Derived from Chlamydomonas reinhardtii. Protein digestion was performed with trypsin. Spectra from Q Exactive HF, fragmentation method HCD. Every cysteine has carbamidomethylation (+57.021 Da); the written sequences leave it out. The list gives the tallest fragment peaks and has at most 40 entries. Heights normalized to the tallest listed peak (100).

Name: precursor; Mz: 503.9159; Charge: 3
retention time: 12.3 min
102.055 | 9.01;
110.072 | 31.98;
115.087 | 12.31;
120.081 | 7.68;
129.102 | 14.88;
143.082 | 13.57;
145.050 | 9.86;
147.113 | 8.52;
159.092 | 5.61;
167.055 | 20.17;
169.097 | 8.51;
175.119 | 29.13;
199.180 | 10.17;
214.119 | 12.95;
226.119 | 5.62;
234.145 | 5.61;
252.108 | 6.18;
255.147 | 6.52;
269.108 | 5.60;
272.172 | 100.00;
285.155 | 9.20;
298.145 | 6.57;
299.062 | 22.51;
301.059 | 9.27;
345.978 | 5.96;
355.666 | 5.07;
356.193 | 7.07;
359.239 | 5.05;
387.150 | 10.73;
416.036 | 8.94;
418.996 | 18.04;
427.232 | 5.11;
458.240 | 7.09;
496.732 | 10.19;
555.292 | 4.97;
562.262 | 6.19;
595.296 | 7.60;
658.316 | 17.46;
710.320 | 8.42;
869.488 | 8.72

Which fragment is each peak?
175.119	y1+ +R
272.172	y2+ +P
658.316	y6+
143.082	b2+ +AA
214.119	b3+ +A
285.155	b4+ +A
356.193	b5+ +A
427.232	b6+ +A
555.292	b8+ +AG
255.147	y2-NH3+
115.087	a2+
169.097	int. PA
226.119	int. AGP
387.150	int. PSSD
102.055	immonium E

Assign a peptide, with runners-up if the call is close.
AAAAAAAGPAEPSSDPR - 99%

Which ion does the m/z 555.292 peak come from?
The signal at m/z 555.292 is annotated b8+: the first 8 residues (AAAAAAAG), charge 1+.

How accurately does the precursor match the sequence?
Referenced to the computed m/z of 503.9146, the error is +2.6 ppm.

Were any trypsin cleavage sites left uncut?
Missed sites: 0.

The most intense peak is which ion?
m/z 272.172 corresponds to y2+, i.e. the last 2 residues (PR), charge 1+.